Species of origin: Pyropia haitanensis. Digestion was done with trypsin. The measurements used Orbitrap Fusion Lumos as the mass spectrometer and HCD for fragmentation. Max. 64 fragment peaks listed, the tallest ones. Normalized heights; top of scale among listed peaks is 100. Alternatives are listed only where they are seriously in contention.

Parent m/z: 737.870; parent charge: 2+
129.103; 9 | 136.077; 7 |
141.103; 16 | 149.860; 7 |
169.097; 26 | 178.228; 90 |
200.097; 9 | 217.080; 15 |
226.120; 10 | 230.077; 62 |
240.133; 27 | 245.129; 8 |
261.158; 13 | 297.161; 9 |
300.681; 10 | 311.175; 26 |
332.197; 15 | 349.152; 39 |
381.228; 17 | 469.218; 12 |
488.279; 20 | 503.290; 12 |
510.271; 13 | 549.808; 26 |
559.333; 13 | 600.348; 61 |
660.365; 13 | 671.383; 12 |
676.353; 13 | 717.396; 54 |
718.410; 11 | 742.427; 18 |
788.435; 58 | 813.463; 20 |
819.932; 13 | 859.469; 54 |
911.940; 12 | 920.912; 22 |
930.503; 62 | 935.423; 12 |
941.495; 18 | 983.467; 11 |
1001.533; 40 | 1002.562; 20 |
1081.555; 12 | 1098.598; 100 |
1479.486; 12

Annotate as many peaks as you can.
- 261.158: y2
- 332.197: y3
- 488.279: y5
- 559.333: y6
- 660.365: y7
- 717.396: y8
- 788.435: y9
- 859.469: y10
- 930.503: y11
- 1001.533: y12
- 1098.598: y13
- 549.808: y13²⁺
- 230.077: b3
- 129.103: y1-H2O
- 1081.555: y13-NH3
- 141.103: int(PA-CO)
- 169.097: int(PA)
- 245.129: int(FP)
- 311.175: int(PAAA)

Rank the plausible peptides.
1. GGDFPAAAAGTAGVANK (confident, 99%)